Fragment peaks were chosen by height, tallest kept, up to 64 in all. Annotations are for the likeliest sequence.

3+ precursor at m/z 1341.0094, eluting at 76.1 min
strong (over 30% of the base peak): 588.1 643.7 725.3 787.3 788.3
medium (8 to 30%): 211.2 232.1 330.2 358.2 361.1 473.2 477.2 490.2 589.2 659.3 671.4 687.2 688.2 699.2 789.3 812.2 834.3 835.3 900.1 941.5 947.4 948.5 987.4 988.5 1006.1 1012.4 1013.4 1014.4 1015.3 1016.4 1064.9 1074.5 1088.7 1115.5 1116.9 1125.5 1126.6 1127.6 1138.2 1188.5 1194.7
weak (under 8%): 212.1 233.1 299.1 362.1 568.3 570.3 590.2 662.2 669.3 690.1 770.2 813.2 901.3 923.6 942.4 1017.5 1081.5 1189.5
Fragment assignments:
ion	m/z
y2	232.1
y3	361.1
y4	490.2
y7	787.3
y9	987.4
y10	1074.5
y11	1188.5
y12^2	643.7
y13^2	725.3
b5	568.3
b6	699.2
b7	812.2
b8	941.5
b9	1012.4
b10	1125.5
b12^2	671.4
b18^2	1014.4
y7-NH3	770.2
y7 iso1	788.3
b7 iso1	813.2
b8 iso1	942.4
y9 iso1	988.5
b9 iso1	1013.4
b10 iso1	1126.6
y11 iso1	1189.5
Possible sequences:
  LGPYHMIEALSEVPIFDDVFLSVYPNSSLPSLEEGR 99%
Mods: none
Molecular formula: C184H278N42O57S
Calculated mass: 4019.9867 Da
Matched intensity: 48%
Bond coverage: 17 of 35
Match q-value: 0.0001
From protein: Bifunctional homocysteine S-methyltransferase/5,10-methylenetetrahydrofolate reductase (yitJ, O06745)
Protein's organism: Bacillus subtilis
Order not shown by the fragments: L1-H5, S11-E12, V13-D18, V19-V23, S28-L29, P30-L32, G35-R36

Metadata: Sample species: Bacillus subtilis subsp. subtilis NCIB 3610 = ATCC 6051 = DSM 10. Conditions of this sample: strain: NCIB 3610; material: pellicle biofilm cells; time: 28 h. Proteins were proteolysed with trypsin. MS/MS fragmentation: HCD. Fragments were measured at unit resolution, so match them within 0.5 m/z.